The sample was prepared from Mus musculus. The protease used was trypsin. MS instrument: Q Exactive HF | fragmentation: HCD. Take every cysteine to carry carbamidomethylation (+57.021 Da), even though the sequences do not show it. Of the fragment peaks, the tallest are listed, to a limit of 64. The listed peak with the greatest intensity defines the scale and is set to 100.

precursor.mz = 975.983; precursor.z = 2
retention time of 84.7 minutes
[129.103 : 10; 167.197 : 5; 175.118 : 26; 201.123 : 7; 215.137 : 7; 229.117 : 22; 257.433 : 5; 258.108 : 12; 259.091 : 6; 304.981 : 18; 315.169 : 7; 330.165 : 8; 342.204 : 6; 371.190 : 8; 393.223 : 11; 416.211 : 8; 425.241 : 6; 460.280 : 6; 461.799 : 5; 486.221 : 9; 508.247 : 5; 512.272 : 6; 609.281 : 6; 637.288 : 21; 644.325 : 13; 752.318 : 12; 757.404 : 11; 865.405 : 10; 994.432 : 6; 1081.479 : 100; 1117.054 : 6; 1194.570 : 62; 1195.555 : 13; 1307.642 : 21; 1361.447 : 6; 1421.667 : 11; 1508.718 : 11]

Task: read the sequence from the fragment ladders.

The precursor has m/z 975.983 and charge 2+, which gives a neutral mass of 1949.951 Da.

Starting from water plus a proton (19.018), the y series reads from the C-terminus:
y1 175.118: +156.100 = R
y3 393.223: +218.105 = a gap that fits A + F (order open)
y4 508.247: +115.024 = D
y5 637.288: +129.041 = E
y6 752.318: +115.030 = D
y7 865.405: +113.087 = L/I
y8 994.432: +129.027 = E
y9 1081.479: +87.047 = S
y10 1194.570: +113.091 = L/I
y11 1307.642: +113.072 = L/I
y12 1421.667: +114.025 = N
y13 1508.718: +87.051 = S
Between the last y ion and the whole peptide (MH+): 442.24 = an unread stretch

Starting from a proton (1.007), the b series reads from the N-terminus:
b2 229.117: +228.110 = a gap that fits D + L/I, or E + V, or M + P (order open)
b3 342.204: +113.087 = L/I
b? 644.325: +302.121 = an unread stretch
b? 757.404: +113.079 = L/I

The complement of y 1508.718 lies 101.04 from b 342.204: T

That gives {228.110}LTSNLLSELDED{218.105}R; these steps do not settle the rest. I and L are not distinguished.

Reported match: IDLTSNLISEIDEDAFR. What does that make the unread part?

ID weighs 228.111, for the gap of 228.110.
AF weighs 218.106, for the gap of 218.105.
Its calculated mass is 1949.958 Da, and the precursor gives 1949.951.

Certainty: 0.99
Assigned peaks: [(1081.479, "y(9)"), (1194.570, "y(10)"), (175.118, "y(1)"), (229.117, "b(2)"), (1307.642, "y(11)"), (637.288, "y(5)"), (644.325, "b(6)"), (752.318, "y(6)"), (1508.718, "y(13)"), (393.223, "y(3)"), (757.404, "b(7)"), (1421.667, "y(12)"), (865.405, "y(7)"), (416.211, "int(LTSN)"), (330.165, "int(DLT)"), (201.123, "a(2)"), (215.137, "int(LT)"), (512.272, "b(5)-H2O"), (342.204, "b(3)"), (994.432, "y(8)"), (425.241, "b(4)-H2O"), (508.247, "y(4)")]